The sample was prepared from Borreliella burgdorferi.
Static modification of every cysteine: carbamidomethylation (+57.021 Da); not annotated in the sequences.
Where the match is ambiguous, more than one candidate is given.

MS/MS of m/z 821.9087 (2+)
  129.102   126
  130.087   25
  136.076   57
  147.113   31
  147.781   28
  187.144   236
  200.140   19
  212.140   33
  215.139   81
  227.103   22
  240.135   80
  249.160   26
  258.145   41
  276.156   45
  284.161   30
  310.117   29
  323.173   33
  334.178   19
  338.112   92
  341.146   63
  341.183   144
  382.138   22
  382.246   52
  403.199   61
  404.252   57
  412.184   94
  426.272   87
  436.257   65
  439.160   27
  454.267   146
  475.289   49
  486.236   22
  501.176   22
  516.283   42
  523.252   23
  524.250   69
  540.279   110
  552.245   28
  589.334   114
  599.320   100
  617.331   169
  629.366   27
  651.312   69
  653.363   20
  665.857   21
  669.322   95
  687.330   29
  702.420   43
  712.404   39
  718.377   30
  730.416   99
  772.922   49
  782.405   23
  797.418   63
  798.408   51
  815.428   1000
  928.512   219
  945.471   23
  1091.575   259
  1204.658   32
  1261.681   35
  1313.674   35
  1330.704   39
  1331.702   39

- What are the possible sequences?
  TIS[Phospho]GLYIPENAKEK - confident

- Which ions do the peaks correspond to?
  y1-H2O+ = 129.10 | y1-NH3+ = 130.09 | immonium Y = 136.08 | y1+ = 147.11 | a2+ = 187.14 | internal AK = 200.14 | b2+ = 215.14 | internal PE = 227.10 | y2-H2O+ = 258.15 | y2+ = 276.16 | b3-H3PO4+ = 284.16 | internal GLY = 334.18 | internal IS[Phospho]G = 338.11 | internal PEN = 341.15 | b4-H3PO4+ = 341.18 | b3+ = 382.14 | y3+ = 404.25 | internal PENA = 412.18 | b4+ = 439.16 | b5-H3PO4+ = 454.27 | y4+ = 475.29 | internal S[Phospho]GLY = 501.18 | a5+ = 524.25 | internal PENAK = 540.28 | b5+ = 552.25 | y5+ = 589.33 | b6-H3PO4+ = 617.33 | y12-H3PO4++ = 665.86 | internal PENAKE = 669.32 | y6+ = 718.38 | b7-H3PO4+ = 730.42 | precursor-H3PO4++ = 772.92 | y7-H2O+ = 797.42 | y7-NH3+ = 798.41 | y7+ = 815.43 | y8+ = 928.51 | y9+ = 1091.58 | y10+ = 1204.66 | y11+ = 1261.68 | y12-H3PO4+ = 1330.70 | y12-H3PO4+ 13C = 1331.70

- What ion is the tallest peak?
  m/z 815.428 is identified as y7+, representing the last 7 residues (PENAKEK), charge 1+.

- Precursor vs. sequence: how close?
  Calculated m/z 821.9080 implies an error of +0.8 ppm.